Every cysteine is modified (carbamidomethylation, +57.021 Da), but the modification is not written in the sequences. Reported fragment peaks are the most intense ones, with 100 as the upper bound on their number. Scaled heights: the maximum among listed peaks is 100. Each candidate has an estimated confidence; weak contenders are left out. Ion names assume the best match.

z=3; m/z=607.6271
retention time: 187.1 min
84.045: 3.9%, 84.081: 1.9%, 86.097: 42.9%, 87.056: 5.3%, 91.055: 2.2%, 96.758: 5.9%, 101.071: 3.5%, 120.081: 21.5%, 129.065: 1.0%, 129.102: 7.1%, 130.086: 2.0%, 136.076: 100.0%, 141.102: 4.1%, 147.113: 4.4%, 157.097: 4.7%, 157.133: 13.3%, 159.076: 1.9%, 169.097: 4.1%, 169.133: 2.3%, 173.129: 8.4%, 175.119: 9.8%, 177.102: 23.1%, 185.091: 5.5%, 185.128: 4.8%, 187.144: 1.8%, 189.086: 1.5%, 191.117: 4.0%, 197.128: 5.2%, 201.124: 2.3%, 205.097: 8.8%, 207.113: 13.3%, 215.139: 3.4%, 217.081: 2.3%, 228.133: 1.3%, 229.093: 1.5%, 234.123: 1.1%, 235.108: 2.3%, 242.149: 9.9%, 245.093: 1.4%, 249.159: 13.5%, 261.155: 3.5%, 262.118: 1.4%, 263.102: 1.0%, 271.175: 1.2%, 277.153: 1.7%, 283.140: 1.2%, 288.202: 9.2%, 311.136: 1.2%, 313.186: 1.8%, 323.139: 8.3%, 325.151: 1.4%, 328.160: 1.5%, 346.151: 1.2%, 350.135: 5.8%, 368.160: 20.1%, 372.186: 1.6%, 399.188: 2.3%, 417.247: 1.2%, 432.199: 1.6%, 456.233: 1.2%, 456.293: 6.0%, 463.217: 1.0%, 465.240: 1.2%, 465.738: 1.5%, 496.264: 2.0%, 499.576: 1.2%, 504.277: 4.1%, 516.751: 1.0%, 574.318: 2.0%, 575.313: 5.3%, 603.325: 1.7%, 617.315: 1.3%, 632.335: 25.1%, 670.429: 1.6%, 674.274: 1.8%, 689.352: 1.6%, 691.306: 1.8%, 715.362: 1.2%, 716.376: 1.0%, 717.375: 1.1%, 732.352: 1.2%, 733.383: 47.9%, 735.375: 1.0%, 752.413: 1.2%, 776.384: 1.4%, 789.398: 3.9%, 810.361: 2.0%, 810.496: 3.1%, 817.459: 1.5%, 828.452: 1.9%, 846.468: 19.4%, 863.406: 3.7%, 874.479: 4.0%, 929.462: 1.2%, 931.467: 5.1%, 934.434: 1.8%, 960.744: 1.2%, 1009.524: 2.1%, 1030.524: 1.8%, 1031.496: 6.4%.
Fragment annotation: 147.113 -> y1 +K, 261.155 -> y2 +N, 574.318 -> y5 +AIE, 689.352 -> y6 +D, 776.384 -> y7 +S, 863.406 -> y8 +S, 934.434 -> y9 +A, 1031.496 -> y10 +P, 235.108 -> b2 +SF, 350.135 -> b3 +D, 463.217 -> b4 +I, 691.306 -> b6 +NN, 129.102 -> y1-H2O, 130.086 -> y1-NH3, 372.186 -> y3-H2O, 674.274 -> b6-NH3, 207.113 -> a2, 84.045 -> imm. E-H2O, 84.081 -> imm. K-NH3, 86.097 -> imm. L/I, 87.056 -> imm. N, 120.081 -> imm. F
ID: SFDINNVPASSDAIENK
Chance of being right: 99%
Other contenders: none found
Precursor error: +0.4 ppm
Bond coverage: 12 of 16
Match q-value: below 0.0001
Source protein: AP complex subunit beta (TRIADDRAFT_57237, B3RYW3)
Position in protein: 850-866
Measured neutral mass: 1819.859 Da
Order taken from the database: S1-F2, A13-E15
Probable second peptide in the scan: GFYLTGASELR (2+, m/z 607.32): 175.119 -> y1, 205.097 -> b2, 288.202 -> y2, 368.160 -> b3, 417.247 -> y3, 504.277 -> y4, 575.313 -> y5, 632.335 -> y6, 733.383 -> y7, 846.468 -> y8, 1009.524 -> y9

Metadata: Sample origin: Trichoplax sp. H2. Conditions of this sample: material: whole animals. The digest was prepared with trypsin. Data were collected with HCD fragmentation on Q Exactive.